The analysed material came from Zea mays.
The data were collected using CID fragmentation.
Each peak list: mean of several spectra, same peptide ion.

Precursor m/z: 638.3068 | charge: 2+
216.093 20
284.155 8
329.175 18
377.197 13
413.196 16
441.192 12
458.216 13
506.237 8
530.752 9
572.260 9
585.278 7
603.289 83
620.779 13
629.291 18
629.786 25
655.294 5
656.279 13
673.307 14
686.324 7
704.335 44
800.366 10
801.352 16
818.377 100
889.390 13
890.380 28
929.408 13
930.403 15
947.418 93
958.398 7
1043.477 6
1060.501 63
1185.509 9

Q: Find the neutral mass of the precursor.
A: By the relation M = (m/z − 1.00728) × 2, M is 1274.599 Da.

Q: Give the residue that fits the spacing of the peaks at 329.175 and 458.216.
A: The distance between the peaks is 129.041, which fits the residue mass of glutamate (E), 129.043.

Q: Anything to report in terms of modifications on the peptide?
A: No, there is none to report.

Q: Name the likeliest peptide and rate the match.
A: {"TNLENTPETEK": "99%"}

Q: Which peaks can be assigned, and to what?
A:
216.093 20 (b2)
284.155 8 (unassigned)
329.175 18 (b3)
377.197 13 (y3)
413.196 16 (unassigned)
441.192 12 (b4-NH3)
458.216 13 (b4)
506.237 8 (y4)
530.752 9 (y9++)
572.260 9 (b5)
585.278 7 (y5-H2O)
603.289 83 (y5)
620.779 13 (unassigned)
629.291 18 (precursor-H2O++)
629.786 25 (precursor-NH3++)
655.294 5 (b6-H2O)
656.279 13 (b6-NH3)
673.307 14 (b6)
686.324 7 (y6-H2O)
704.335 44 (y6)
800.366 10 (y7-H2O)
801.352 16 (y7-NH3)
818.377 100 (y7)
889.390 13 (unassigned)
890.380 28 (unassigned)
929.408 13 (y8-H2O)
930.403 15 (y8-NH3)
947.418 93 (y8)
958.398 7 (unassigned)
1043.477 6 (y9-NH3)
1060.501 63 (y9)
1185.509 9 (unassigned)

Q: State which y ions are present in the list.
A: y3, y4, y5, y6, y7, y8 and y9.

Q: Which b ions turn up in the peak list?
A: b2, b3, b4, b5 and b6.